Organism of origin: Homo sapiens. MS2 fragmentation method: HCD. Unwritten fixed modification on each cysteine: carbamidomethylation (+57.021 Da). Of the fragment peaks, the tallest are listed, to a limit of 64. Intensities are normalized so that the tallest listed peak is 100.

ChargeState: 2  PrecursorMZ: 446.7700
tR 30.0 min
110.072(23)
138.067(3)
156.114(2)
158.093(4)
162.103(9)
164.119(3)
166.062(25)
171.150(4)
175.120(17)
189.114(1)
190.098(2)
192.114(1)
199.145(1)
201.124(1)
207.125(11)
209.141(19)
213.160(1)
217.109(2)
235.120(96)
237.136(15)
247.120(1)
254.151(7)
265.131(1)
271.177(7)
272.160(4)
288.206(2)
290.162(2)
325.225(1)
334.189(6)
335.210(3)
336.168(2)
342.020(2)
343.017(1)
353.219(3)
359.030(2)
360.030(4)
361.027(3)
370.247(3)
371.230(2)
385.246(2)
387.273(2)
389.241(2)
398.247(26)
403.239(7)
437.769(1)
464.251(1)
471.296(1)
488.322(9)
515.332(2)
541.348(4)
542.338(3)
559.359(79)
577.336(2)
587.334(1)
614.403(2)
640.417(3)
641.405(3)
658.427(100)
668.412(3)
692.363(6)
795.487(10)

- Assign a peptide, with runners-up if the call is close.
  1) PHVATVLR | probable, 90%

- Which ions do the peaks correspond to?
  - 110.07: Imm-H
- 158.09: y1-NH3
- 175.12: y1
- 201.12: int(TV)
- 207.13: a2
- 209.14: int(HV-CO)
- 213.16: int(VL)
- 217.11: b2-H2O
- 235.12: b2
- 237.14: int(HV)
- 254.15: int(VAT-H2O)
- 271.18: y2-NH3
- 272.16: int(VAT)
- 288.21: y2
- 334.19: b3
- 370.25: y3-NH3
- 371.23: int(VATV)
- 385.25: int(ATVL)
- 387.27: y3
- 389.24: y7-H2O^2
- 398.25: y7^2
- 437.77: precursor-H2O^2
- 471.30: y4-NH3
- 488.32: y4
- 541.35: y5-H2O
- 542.34: y5-NH3
- 559.36: y5
- 587.33: b6-H2O
- 640.42: y6-H2O
- 641.41: y6-NH3
- 658.43: y6
- 795.49: y7

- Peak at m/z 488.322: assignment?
  The identity of the m/z 488.322 peak is y4: the last 4 residues (TVLR), charge 1+.